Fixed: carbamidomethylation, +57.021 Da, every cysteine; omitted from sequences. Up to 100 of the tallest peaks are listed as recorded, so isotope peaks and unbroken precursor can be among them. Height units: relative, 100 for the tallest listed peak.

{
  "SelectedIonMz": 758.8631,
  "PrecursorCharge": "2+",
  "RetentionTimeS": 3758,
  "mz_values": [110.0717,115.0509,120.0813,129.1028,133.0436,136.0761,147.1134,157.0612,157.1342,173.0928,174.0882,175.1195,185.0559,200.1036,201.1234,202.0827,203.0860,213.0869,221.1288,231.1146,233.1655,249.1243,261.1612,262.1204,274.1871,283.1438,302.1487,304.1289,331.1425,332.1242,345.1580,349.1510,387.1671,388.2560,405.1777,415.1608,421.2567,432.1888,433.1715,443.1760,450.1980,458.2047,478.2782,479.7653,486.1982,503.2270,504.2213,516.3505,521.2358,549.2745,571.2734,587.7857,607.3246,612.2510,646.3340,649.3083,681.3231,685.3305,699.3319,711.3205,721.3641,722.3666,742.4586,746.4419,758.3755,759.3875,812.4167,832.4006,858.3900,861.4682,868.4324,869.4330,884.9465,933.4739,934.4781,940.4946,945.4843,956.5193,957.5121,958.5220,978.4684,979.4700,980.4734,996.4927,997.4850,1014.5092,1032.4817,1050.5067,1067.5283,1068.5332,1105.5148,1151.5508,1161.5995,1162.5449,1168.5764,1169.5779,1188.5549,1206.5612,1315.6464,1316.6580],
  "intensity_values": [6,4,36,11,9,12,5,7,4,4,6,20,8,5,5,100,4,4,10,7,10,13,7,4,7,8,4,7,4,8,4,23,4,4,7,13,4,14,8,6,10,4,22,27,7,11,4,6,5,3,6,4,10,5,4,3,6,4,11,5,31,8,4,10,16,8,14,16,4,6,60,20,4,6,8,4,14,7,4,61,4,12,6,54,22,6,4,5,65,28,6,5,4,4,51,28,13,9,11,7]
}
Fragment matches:
175.1195	y1
274.1871	y2
421.2567	y3
478.2782	y4
607.3246	y5
721.3641	y6
868.4324	y7
996.4927	y8
1067.5283	y9
1168.5764	y10
1315.6464	y11
202.0827	b2
349.1510	b3
450.1980	b4
521.2358	b5
979.4700	y8-NH3
1050.5067	y9-NH3
1151.5508	y10-NH3
185.0559	b2-NH3
331.1425	b3-H2O
332.1242	b3-NH3
432.1888	b4-H2O
433.1715	b4-NH3
503.2270	b5-H2O
174.0882	a2
173.0928	int. TA
200.1036	int. AQ
221.1288	int. FT-CO
231.1146	int. FT-H2O
249.1243	int. FT
262.1204	int. NF
120.0813	imm. F
203.0860	b2 isotope
722.3666	y6 isotope
869.4330	y7 isotope
980.4734	y8-NH3 isotope
1068.5332	y9 isotope
1169.5779	y10 isotope
1316.6580	y11 isotope
First choice: SNFTAQFNEGFVR - very high
Precursor error: +0.7 ppm
Matched intensity: 60%
Backbone bonds with an ion: 11 of 12
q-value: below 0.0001
From protein: 60S ribosomal protein L7a (Esi_0043_0040, D8LN40)
Protein positions: 212-224
Taxon: Ectocarpus siliculosus
Neutral mass: 1515.712 Da
Residues whose order the peaks leave open: S1-N2
Further peaks fit a co-eluting peptide: LFTFHADICTLPDTEKQIK [z=3] - y1 147.1134, b2 261.1612, y3 388.2560, y4 516.3505, b5 646.3340, y6 746.4419, b7 832.4006, y7 861.4682, b8 945.4843, y8 958.5220, b9 1105.5148, b10 1206.5612

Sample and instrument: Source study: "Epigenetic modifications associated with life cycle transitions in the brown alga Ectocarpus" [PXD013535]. The sample derives from Ectocarpus siliculosus. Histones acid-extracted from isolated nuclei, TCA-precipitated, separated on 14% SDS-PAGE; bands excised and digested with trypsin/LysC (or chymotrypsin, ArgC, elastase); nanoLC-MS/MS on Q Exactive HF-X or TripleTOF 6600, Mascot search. Sample details: strain: Ec32; material: histones from isolated nuclei; extract: acid-extracted histones, SDS-PAGE gel band, protease digest. Digestion of the proteins employed trypsin. Instrument = Q Exactive HF-X; fragmentation = HCD.